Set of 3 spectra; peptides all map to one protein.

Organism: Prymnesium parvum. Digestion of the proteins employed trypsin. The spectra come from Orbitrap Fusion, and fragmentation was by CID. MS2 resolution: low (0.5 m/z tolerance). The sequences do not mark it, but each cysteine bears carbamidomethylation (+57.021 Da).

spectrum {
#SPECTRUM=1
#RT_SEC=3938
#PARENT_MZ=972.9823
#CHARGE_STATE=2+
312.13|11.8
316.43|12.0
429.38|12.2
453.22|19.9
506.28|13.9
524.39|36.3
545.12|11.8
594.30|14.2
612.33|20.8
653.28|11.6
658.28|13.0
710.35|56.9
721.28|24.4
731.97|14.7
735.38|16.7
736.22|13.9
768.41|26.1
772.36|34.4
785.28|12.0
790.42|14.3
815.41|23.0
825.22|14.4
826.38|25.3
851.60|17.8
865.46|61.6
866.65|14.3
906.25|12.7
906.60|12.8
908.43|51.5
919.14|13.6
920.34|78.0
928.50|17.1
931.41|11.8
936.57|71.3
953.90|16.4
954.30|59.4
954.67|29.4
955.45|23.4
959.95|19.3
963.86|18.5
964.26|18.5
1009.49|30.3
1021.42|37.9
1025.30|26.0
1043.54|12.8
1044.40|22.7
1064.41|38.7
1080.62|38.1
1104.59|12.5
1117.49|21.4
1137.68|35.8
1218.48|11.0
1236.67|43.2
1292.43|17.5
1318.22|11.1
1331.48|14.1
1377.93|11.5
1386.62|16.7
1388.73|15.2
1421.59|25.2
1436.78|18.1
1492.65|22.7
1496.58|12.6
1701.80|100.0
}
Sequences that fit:
#1 TTIHAEDLQAGSSYNIPK | 99%
Peak identities: b16 at 1701.80; y9 at 936.57; y8 at 865.46; y10 at 1064.41; b10 at 1080.62; b5 at 524.39; b11 at 1137.68; b9 at 1009.49; b7 at 768.41; y13 at 1421.59; y6 at 721.28; y15++ at 815.41; y14 at 1492.65; b4 at 453.22; parent-H2O++ at 963.86; b16++ at 851.60; y12 at 1292.43; y8 isotope at 866.65; y7-H2O at 790.42; b5-H2O at 506.28; b3 at 316.43; b6 at 653.28

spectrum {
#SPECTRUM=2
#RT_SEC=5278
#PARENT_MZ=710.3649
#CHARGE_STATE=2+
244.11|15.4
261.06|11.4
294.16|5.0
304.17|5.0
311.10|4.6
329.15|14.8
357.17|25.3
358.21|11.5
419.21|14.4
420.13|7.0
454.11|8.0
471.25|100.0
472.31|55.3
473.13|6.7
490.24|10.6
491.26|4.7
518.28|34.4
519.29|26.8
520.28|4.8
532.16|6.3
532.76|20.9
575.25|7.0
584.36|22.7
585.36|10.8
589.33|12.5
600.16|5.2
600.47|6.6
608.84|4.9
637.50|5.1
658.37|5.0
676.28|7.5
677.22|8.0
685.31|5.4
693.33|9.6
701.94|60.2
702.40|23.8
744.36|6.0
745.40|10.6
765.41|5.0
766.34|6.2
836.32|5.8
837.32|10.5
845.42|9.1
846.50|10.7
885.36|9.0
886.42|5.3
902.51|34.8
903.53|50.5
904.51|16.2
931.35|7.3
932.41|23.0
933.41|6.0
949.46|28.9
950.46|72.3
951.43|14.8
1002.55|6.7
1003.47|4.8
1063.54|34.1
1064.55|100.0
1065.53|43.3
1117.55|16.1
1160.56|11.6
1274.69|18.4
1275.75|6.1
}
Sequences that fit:
#1 GFVDVGTCLPLNK | 99%
Peak identities: y4 at 471.25; y8 at 902.51; b5 at 518.28; b9 at 949.46; y3-NH3 at 357.17; y5 at 584.36; y2-NH3 at 244.11; b4 at 419.21; y2 at 261.06; y5 isotope at 585.36; a5 at 490.24; y7 at 845.42; b7 at 676.28; b9-H2O at 931.35; b6 at 575.25; y6 at 744.36; b8 at 836.32; b3 at 304.17; b7-H2O at 658.37

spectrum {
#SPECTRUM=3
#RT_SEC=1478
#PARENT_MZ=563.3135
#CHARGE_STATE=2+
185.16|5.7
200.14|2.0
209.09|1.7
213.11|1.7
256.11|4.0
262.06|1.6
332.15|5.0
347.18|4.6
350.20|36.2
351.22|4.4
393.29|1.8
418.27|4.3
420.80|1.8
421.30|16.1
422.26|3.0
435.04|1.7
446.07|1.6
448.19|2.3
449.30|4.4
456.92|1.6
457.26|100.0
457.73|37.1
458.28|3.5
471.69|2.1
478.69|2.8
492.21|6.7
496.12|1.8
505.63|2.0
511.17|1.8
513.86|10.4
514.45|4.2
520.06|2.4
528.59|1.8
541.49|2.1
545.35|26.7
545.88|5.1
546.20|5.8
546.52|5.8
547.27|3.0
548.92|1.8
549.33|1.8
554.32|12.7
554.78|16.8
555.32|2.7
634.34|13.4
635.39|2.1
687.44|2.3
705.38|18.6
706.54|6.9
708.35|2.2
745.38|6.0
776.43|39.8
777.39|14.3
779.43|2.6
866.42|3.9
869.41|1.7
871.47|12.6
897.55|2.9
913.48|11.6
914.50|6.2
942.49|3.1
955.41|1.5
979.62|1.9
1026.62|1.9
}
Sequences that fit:
#1 VLHAASEASIK | 99%
Peak identities: y9++ at 457.26; y8 at 776.43; b3 at 350.20; y7 at 705.38; b4 at 421.30; y8 isotope at 777.39; y6 at 634.34; parent-H2O++ at 554.32; y9 at 913.48; y10++ at 513.86; y7 isotope at 706.54; b5 at 492.21; y9 isotope at 914.50; a2 at 185.16; b3-H2O at 332.15; y3 at 347.18; b3 isotope at 351.22; y4 at 418.27; b9 at 866.42; b4 isotope at 422.26; b8 at 779.43; y7-H2O at 687.44; b7 at 708.35; y6 isotope at 635.39

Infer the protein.
Transketolase-like pyrimidine-binding domain-containing protein (AB1Y20_007829, A0AB34ISY3).

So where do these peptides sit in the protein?
TTIHAEDLQAGSSYNIPK (488-505), GFVDVGTCLPLNK (646-658), VLHAASEASIK (661-671).

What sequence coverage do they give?
The protein has 799 residues and they cover 42 of them (5%).